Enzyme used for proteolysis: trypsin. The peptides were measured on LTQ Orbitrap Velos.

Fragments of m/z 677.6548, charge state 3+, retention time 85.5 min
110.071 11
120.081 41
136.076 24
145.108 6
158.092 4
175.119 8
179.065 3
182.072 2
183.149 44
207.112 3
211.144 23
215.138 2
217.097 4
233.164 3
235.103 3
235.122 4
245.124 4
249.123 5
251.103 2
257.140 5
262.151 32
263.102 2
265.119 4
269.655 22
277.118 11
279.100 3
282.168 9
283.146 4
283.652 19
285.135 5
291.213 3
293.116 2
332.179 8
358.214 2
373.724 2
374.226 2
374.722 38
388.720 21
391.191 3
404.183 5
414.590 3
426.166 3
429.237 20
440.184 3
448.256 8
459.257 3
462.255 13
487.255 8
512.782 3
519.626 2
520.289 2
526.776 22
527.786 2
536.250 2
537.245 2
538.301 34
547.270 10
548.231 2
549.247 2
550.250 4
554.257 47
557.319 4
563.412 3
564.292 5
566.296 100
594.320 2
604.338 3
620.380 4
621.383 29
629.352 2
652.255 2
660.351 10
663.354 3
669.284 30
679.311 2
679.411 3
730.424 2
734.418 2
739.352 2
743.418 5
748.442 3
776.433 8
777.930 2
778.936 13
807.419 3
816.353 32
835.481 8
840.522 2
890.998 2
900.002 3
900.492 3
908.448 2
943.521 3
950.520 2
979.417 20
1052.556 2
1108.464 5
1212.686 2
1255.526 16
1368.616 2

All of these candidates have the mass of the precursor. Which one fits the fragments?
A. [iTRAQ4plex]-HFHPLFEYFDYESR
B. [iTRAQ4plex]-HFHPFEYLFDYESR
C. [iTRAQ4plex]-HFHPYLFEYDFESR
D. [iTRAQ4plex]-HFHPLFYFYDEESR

It's A: [iTRAQ4plex]-HFHPLFEYFDYESR. b and y ions matched to peaks: 21 for A, 14 for B, 11 for C and 15 for D.

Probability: 99%
Fragment annotation: y1+ (175.119), y2+ (262.151), y3+ (391.191), y4+ (554.257), y5+ (669.284), y6+ (816.353), y7+ (979.417), y8+ (1108.464), y9+ (1255.526), y10+ (1368.616), b1+ (282.168), b2+ (429.237), b3+ (566.296), b3++ (283.652), b4+ (663.354), b4++ (332.179), b5+ (776.433), b5++ (388.720), b6++ (462.255), b7++ (526.776), b10++ (739.352), y1-NH3+ (158.092), y2-NH3+ (245.124), y4-H2O+ (536.250), y5-NH3+ (652.255), a3+ (538.301), a5+ (748.442), int. PL-CO (183.149), int. PL (211.144), int. FE-CO (249.123), int. DY-CO (251.103), int. FH-CO (257.140), int. FD (263.102), int. EY-CO (265.119), int. FE (277.118), int. DY (279.100), int. FH (285.135), int. EY (293.116), int. PLF (358.214), int. YFD (426.166), int. FEY (440.184), int. PLFE (487.255), imm. H (110.071), imm. F (120.081), imm. Y (136.076), tag ion (145.108)